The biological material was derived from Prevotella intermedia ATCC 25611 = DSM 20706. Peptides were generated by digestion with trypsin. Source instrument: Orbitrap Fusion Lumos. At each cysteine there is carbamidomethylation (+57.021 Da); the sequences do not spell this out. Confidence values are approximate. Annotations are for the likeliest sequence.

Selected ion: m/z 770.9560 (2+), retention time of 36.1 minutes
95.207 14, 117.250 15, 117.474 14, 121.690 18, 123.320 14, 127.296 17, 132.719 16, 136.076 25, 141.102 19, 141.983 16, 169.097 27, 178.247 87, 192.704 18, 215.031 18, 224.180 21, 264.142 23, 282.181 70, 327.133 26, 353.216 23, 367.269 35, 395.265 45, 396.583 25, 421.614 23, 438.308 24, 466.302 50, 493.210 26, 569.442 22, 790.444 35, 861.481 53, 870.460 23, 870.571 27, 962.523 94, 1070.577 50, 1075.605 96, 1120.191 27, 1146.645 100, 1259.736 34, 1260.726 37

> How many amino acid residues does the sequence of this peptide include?
Residues: 15.

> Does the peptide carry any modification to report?
No modifications to list.

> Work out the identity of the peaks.
| m/z | ion |
|---|---|
| 790.444 | y7 |
| 861.481 | y8 +A |
| 962.523 | y9 +T |
| 1075.605 | y10 +L |
| 1146.645 | y11 +A |
| 1259.736 | y12 +I |
| 169.097 | b2 +AP |
| 282.181 | b3 +I |
| 395.265 | b4 +I |
| 466.302 | b5 +A |
| 141.102 | a2 |
| 367.269 | a4 |
| 438.308 | a5 |

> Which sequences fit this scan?
1. APIIALTATATDKVR [almost certain, 99%]